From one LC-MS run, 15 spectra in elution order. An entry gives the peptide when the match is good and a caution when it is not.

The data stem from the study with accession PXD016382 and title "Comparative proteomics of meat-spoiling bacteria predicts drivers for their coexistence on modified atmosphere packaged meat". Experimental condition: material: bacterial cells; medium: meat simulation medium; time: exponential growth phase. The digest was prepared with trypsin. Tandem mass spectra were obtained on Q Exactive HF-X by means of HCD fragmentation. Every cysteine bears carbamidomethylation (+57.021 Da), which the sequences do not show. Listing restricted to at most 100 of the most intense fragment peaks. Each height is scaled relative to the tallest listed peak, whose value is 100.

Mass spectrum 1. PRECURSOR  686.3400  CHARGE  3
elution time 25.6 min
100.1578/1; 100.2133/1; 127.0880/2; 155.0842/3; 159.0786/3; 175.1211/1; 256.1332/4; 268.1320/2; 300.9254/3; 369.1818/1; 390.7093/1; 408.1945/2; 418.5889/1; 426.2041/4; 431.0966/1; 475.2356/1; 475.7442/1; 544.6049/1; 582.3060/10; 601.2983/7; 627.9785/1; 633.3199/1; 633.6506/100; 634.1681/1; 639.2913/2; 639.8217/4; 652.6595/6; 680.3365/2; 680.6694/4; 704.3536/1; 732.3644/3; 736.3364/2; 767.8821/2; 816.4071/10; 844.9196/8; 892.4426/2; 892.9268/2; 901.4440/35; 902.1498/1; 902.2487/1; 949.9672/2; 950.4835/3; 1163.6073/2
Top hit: no peptide assigned

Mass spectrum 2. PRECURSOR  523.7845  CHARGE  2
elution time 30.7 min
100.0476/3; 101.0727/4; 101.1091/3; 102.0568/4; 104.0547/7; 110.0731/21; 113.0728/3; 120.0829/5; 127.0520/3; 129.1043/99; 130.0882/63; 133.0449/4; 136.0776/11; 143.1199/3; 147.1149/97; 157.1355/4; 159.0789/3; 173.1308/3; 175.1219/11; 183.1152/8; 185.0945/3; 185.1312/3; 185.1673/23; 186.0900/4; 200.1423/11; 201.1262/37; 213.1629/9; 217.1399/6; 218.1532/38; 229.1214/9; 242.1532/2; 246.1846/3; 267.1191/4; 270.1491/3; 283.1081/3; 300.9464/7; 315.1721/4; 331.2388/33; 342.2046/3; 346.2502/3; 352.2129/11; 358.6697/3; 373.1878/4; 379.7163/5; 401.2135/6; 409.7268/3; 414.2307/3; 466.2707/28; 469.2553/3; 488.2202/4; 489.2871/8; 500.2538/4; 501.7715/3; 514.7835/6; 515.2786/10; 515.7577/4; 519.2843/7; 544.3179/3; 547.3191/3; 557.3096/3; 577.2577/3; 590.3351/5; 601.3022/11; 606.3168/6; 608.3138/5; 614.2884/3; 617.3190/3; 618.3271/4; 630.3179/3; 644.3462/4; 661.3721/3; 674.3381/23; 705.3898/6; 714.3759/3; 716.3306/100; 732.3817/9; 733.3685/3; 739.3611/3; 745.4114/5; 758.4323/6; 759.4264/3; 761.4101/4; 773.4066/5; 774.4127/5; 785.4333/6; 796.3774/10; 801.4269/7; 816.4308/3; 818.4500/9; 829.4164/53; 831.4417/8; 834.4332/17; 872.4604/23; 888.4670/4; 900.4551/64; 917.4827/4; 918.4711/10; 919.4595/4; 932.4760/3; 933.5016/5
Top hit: unidentified

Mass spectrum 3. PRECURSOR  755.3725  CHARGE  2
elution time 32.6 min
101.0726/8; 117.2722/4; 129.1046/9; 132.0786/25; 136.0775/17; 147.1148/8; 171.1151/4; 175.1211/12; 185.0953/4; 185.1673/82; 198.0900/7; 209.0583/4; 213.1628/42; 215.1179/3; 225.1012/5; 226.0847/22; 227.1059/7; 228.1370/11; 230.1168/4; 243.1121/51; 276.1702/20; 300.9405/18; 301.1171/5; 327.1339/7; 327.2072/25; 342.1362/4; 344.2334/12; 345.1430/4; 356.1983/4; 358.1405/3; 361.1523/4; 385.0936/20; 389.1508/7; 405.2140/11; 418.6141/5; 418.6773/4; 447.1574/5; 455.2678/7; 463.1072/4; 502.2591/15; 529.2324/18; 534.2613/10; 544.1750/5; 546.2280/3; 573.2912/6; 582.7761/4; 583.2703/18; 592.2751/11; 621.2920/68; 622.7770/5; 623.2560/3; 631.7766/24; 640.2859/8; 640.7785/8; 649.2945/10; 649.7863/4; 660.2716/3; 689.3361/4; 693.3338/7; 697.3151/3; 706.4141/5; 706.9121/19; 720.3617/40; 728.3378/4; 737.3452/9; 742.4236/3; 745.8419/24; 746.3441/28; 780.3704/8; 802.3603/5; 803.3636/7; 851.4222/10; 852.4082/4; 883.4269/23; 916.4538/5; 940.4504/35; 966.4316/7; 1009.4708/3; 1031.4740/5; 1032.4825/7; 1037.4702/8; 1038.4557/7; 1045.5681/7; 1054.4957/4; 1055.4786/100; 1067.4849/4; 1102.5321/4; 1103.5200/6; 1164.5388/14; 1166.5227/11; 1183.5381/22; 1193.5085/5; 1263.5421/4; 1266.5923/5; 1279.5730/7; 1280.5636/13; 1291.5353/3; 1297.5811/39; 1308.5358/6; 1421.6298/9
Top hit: no reliable match

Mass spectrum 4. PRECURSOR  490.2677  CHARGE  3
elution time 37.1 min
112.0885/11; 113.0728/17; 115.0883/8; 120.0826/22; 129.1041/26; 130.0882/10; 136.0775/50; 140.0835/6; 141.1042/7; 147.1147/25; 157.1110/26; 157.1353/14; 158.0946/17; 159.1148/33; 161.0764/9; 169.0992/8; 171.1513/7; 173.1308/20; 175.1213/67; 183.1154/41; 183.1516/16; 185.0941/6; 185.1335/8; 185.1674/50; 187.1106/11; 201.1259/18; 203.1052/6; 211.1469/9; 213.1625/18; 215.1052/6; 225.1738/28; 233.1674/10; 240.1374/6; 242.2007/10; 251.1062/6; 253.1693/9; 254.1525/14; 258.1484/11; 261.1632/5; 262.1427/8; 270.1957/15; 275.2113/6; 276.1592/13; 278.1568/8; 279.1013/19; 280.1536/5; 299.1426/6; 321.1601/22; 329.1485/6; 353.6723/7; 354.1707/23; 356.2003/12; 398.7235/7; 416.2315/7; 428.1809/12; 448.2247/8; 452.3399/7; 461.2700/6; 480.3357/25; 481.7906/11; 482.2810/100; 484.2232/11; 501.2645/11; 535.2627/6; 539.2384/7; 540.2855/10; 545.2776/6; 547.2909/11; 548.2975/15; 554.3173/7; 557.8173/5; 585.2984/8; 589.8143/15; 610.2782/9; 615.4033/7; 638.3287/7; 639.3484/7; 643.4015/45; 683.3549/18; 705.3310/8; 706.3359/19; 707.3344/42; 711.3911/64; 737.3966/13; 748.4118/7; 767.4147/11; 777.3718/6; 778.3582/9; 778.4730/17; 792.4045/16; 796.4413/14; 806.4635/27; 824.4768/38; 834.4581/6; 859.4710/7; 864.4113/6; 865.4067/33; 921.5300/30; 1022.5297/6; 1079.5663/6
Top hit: SVIFYTEKPEQK
Reliability: fair
Competing matches: none
Fragment assignments:
b6 711.3911
Imm-Y 136.0775
a2 159.1148
y1-H2O 129.1041
y1 147.1147
Imm-F 120.0826
y2-NH3 258.1484
b2 187.1106
y1-NH3 130.0882
b2-H2O 169.0992
y9 2+ 585.2984
y7 859.4710
y8 1022.5297
Another precursor seems to contribute: RLPIYYR, charge 2, m/z 490.79; its peaks: y1 175.1213, b2 270.1957, b4 480.3357, b5 643.4015, b6 806.4635, y6 824.4768

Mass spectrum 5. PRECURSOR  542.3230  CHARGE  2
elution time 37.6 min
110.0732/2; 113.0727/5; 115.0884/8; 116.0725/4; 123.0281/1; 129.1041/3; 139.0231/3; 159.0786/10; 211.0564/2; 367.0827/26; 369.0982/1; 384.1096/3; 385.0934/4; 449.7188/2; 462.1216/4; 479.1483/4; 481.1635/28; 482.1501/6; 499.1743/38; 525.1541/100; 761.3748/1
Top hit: GLVITGPNAGGK
Reliability: tentative
Competing matches: none
Fragment assignments: no ion series assigned

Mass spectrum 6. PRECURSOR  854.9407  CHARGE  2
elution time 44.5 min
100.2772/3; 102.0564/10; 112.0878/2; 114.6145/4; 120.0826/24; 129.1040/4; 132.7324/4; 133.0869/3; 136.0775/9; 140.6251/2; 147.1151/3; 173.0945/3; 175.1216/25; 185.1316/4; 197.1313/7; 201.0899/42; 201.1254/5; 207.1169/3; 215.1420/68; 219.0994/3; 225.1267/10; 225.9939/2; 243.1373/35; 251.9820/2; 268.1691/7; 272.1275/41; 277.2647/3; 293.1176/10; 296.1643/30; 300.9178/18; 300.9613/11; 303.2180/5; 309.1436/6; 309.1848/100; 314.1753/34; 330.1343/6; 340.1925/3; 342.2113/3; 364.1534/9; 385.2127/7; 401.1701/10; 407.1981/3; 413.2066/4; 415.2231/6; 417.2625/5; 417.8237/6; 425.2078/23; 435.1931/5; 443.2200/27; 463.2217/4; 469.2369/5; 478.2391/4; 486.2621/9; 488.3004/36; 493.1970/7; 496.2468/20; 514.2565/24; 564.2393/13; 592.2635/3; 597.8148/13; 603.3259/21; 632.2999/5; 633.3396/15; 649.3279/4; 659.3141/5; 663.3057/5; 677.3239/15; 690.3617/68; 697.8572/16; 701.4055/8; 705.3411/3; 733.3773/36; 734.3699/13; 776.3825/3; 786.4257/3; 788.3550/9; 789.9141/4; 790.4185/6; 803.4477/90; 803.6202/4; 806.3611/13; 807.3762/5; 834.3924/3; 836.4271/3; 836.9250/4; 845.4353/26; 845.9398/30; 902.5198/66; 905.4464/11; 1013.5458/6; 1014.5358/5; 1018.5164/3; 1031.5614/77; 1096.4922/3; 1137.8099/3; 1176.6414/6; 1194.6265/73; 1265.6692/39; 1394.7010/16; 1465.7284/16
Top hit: EIAEAYEVLSDANKR at M+1
Reliability: good
Competing matches: none
Intensity explained: 76%
Fragment assignments:
y7 803.4477
y9 1031.5614
y10 1194.6265
a2 215.1420
y6 690.3617
y8 902.5198
internal AE 201.0899
internal AEA 272.1275
y11 1265.6692
y4 488.3004
y13 2+ 733.3773
b2 243.1373
b3 314.1753
b3-H2O 296.1643
p-H2O 2+ iso1 845.9398
b4 443.2200
p-H2O 2+ 845.4353
y1 175.1216
b5 514.2565
b4-H2O 425.2078
y5 603.3259
b5-H2O 496.2468
y12 1394.7010
y12 2+ 697.8572
y11 2+ 633.3396
b6 677.3239
y10 2+ 597.8148
b7 806.3611
a1 102.0564
internal YE 293.1176
b2-H2O 225.1267
a5 486.2621
internal EAY 364.1534
Imm-Y 136.0775
b7-H2O 788.3550
internal EAYE 493.1970
internal IAEA 385.2127
y9-H2O 1013.5458
y14 2+ iso1 790.4185
a4 415.2231
internal LS 201.1254
y2 303.2180
internal AEAY 435.1931
y9-NH3 1014.5358
y3 417.2625
b6-H2O 659.3141
a6 649.3279
internal AYEV 463.2217
y14 2+ 789.9141
internal IA 185.1316
b9 1018.5164
y7-NH3 786.4257
internal AE-CO 173.0945
Imm-R-NH3 112.0878

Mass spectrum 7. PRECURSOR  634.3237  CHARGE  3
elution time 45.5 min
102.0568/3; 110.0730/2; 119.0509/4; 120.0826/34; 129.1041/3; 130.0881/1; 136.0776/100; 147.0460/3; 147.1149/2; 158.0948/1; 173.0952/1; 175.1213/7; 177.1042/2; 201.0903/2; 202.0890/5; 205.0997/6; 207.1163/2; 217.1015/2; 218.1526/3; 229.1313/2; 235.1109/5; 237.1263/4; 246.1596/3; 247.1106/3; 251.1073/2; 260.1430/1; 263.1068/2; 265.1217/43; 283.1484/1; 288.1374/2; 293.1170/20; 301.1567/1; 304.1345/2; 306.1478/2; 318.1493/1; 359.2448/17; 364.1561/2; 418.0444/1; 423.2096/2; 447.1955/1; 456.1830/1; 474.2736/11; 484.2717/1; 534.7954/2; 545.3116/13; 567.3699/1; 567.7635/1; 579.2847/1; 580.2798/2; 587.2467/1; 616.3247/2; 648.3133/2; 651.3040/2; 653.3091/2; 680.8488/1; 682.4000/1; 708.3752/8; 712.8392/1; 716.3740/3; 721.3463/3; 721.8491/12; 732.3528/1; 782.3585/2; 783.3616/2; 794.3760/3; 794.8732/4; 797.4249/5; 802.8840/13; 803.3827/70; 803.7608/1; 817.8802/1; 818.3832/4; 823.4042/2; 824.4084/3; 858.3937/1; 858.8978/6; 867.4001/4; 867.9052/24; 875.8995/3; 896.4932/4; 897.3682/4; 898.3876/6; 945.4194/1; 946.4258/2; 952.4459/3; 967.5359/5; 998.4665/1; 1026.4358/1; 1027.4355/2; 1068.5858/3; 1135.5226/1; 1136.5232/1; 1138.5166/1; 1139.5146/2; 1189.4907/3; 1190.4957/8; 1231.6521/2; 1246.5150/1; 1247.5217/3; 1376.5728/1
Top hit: no peptide assigned

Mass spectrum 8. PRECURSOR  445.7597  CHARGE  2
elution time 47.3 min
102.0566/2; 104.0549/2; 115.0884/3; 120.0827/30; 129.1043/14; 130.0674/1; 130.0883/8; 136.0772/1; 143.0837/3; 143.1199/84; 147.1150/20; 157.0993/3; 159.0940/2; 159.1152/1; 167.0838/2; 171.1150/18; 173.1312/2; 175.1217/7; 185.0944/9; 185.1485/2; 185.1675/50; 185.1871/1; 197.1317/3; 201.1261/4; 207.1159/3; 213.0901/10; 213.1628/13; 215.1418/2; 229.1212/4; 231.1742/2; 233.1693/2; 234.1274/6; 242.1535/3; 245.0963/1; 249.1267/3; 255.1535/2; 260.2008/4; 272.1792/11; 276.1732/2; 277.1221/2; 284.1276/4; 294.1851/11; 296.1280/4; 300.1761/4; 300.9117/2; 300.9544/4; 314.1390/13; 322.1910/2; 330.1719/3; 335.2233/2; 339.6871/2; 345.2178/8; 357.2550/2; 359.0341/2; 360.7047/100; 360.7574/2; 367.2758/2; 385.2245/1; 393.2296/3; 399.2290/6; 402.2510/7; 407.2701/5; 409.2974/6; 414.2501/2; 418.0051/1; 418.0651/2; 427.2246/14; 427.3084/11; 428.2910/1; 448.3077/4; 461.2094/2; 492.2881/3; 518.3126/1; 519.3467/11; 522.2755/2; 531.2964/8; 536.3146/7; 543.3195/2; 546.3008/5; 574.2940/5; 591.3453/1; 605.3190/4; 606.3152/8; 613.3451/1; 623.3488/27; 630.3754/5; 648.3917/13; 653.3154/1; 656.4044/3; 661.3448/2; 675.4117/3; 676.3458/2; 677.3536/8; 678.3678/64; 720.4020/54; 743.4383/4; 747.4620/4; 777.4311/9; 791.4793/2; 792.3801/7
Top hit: GLPSEIFK
Reliability: good
Competing matches: none
Intensity explained: 53%
Fragment assignments:
y6 2+ 360.7047
a2 143.1199
y6 720.4020
Imm-F 120.0827
y5 623.3488
y1 147.1150
b2 171.1150
internal LPSE 427.2246
y1-H2O 129.1043
internal PSE 314.1390
y2 294.1851
internal PS 185.0944
y5-NH3 606.3152
y1-NH3 130.0883
y4 536.3146
internal PSEIF 574.2940
y3 407.2701
internal PSE-H2O 296.1280
internal SEI 330.1719
internal PS-CO 157.0993
Imm-E 102.0566
internal PS-H2O 167.0838
y2-H2O 276.1732

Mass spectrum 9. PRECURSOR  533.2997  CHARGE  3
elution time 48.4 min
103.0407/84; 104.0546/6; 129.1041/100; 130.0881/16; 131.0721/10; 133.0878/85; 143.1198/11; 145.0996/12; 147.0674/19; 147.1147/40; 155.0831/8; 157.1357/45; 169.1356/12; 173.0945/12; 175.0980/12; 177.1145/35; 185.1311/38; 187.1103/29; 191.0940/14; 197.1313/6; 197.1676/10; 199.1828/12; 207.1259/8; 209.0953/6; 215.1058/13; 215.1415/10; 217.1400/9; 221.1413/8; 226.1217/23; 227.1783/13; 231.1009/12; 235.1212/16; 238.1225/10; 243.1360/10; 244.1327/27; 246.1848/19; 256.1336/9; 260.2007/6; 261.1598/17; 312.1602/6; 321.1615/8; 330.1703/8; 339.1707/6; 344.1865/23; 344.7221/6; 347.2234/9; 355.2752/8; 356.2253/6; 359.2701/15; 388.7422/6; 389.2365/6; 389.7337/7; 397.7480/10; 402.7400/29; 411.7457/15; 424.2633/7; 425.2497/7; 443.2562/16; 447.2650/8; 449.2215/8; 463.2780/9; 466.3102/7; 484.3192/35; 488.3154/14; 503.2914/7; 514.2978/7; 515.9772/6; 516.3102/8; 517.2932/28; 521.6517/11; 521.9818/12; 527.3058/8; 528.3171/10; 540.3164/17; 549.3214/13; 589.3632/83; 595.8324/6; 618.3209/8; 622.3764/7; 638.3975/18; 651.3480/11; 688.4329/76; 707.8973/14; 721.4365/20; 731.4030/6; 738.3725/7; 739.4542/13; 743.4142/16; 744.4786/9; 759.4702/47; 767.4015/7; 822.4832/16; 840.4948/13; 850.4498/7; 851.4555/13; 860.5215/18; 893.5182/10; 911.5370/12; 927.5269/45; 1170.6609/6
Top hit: no reliable match

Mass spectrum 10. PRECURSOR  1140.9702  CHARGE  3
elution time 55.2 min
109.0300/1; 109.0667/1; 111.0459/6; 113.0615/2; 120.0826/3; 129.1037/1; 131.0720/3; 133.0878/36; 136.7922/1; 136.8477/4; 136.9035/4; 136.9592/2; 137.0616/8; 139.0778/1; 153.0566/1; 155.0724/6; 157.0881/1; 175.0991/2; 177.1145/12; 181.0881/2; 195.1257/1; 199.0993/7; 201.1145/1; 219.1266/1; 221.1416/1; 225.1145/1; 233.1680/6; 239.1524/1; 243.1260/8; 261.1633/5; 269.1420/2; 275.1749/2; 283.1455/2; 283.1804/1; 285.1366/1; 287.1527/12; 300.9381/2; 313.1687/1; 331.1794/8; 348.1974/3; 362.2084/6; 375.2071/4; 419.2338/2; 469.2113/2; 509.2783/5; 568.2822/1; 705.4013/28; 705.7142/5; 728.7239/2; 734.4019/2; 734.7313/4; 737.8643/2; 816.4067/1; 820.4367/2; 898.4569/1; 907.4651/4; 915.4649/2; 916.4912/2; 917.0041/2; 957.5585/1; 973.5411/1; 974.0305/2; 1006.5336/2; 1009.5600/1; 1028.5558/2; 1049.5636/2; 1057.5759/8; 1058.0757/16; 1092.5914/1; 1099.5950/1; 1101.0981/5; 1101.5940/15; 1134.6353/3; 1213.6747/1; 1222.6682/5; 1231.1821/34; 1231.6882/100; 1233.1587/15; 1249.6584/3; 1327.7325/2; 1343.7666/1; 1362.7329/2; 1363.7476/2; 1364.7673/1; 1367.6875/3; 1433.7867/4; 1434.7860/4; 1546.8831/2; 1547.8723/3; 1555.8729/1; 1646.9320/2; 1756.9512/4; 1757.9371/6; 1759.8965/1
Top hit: unassigned

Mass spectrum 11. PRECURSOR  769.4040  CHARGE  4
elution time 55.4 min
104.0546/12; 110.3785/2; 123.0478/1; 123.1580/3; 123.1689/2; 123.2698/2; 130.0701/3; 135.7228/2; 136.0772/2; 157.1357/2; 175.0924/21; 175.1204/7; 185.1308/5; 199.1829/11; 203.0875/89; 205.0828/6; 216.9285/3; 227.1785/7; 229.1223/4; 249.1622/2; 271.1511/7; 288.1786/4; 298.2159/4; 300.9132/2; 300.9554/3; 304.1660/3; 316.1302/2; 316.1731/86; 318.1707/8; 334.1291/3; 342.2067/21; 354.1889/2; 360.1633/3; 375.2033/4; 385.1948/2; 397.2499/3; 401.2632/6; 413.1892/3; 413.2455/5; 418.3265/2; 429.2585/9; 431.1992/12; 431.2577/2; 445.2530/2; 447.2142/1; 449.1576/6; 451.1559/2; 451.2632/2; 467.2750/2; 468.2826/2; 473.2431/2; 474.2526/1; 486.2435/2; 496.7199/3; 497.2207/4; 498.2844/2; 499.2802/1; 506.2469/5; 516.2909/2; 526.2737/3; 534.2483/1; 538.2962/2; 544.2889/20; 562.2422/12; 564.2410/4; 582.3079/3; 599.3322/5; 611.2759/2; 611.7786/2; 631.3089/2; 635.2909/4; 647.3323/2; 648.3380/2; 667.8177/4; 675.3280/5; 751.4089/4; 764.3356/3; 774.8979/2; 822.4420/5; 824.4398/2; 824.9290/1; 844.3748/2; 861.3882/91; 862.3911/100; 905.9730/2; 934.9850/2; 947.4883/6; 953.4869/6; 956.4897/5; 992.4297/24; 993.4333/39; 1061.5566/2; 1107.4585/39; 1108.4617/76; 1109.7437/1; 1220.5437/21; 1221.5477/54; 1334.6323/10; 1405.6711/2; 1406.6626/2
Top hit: YITDKEISLGYQHVYTPIMANVDLYK
Reliability: tentative
Competing matches: none
Fragment assignments:
Imm-M 104.0546
b16-H2O 2+ 947.4883
y8 953.4869
y7 822.4420
b16 2+ 956.4897
y6 751.4089
a2 249.1622
b18 2+ 1061.5566
b14 2+ 824.4398
Imm-Y 136.0772
y4 538.2962
b15 2+ 905.9730
b13 2+ 774.8979
Another precursor seems to contribute: MAILDMPEEMAER, charge 2, m/z 768.36; its peaks: y1 175.1204, b2 203.0875, y2 304.1660, b3 316.1731, y3 375.2033, b4 429.2585, y4 506.2469, b5 544.2889, y5 635.2909, b6 675.3280, y6 764.3356, y7 861.3882, y8 992.4297, y9 1107.4585, y10 1220.5437

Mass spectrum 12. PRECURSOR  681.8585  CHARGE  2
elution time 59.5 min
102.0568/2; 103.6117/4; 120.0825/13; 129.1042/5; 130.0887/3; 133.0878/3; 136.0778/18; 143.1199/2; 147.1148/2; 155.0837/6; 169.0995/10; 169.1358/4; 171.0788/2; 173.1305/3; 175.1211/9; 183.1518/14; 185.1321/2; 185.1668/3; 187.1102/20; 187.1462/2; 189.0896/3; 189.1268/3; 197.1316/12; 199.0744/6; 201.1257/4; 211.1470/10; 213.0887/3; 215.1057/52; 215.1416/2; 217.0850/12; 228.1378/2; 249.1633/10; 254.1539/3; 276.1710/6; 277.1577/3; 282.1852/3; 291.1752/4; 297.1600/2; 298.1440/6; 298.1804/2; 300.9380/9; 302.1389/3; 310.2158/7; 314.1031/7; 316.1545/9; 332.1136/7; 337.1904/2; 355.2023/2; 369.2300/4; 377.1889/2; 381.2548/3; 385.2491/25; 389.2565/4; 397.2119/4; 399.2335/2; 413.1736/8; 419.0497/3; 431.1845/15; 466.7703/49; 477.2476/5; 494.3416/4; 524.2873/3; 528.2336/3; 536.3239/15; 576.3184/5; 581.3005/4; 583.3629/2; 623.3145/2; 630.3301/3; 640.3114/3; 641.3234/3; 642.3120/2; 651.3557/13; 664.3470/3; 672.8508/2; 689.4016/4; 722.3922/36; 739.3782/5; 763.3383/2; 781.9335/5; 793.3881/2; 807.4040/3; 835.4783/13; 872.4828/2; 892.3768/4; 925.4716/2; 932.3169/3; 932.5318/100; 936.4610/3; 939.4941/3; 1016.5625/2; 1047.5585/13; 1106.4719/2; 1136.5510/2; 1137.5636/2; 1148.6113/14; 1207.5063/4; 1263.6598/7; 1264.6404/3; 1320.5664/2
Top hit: none found

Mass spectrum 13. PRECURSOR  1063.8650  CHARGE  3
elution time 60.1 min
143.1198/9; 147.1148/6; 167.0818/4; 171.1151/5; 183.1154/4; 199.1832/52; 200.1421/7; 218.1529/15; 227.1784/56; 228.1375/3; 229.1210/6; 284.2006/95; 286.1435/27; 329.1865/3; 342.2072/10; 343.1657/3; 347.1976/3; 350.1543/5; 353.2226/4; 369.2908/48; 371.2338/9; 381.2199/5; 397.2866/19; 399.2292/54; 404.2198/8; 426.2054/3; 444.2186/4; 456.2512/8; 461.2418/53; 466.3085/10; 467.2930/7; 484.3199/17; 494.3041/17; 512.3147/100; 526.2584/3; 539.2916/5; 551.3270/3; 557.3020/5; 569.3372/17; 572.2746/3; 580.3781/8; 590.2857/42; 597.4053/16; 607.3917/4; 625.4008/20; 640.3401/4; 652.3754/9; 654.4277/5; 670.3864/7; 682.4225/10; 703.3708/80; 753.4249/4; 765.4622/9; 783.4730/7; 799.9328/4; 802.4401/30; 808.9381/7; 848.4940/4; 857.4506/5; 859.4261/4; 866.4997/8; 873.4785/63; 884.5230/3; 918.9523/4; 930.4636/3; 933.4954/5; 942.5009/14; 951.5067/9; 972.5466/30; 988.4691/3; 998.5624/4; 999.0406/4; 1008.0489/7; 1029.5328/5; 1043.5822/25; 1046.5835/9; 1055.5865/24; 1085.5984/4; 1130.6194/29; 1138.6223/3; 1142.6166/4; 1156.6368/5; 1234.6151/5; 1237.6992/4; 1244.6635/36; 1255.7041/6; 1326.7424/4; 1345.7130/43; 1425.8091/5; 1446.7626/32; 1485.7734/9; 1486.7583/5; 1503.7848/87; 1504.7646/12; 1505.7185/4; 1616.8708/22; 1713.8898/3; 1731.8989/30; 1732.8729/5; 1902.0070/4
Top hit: unknown

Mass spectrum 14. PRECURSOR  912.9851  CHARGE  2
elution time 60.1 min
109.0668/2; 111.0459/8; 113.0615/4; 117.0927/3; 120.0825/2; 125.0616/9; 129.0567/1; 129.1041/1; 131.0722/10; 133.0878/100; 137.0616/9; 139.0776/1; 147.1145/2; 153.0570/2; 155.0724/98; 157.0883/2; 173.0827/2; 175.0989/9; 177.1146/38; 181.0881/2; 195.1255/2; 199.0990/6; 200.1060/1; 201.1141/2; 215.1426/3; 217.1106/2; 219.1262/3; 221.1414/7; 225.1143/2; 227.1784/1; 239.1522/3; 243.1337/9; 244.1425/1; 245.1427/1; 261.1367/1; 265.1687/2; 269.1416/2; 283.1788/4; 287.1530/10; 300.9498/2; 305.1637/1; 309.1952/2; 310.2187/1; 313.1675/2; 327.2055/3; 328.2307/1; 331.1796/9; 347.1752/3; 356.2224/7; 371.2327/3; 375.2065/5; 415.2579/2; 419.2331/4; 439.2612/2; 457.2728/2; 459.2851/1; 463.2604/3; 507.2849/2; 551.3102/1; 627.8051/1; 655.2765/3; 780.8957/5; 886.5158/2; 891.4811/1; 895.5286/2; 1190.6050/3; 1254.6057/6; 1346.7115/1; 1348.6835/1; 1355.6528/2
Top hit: unassigned

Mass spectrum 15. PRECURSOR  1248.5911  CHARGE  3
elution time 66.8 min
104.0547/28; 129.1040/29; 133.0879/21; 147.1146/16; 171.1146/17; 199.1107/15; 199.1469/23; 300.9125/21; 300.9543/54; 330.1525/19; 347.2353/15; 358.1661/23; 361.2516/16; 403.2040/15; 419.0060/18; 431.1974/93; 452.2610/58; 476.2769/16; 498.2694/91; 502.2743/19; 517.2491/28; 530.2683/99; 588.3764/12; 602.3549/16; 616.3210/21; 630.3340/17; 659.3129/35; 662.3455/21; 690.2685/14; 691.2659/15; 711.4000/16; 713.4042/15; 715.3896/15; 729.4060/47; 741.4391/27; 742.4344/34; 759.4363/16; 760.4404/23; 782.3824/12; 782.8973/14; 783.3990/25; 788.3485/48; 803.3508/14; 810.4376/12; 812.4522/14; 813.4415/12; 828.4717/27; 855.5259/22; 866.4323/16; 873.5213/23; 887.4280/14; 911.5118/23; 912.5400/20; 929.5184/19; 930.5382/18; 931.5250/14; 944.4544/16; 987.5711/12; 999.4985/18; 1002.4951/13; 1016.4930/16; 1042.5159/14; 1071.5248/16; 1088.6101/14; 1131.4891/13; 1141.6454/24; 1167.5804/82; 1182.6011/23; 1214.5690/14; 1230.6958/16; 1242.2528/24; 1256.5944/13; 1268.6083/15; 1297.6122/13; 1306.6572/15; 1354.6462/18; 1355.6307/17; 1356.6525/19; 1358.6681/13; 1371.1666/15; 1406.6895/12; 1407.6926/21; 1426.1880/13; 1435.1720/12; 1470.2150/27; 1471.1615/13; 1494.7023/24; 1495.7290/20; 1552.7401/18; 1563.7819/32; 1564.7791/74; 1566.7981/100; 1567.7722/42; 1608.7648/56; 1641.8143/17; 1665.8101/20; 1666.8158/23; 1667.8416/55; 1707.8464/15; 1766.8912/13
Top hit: no reliable match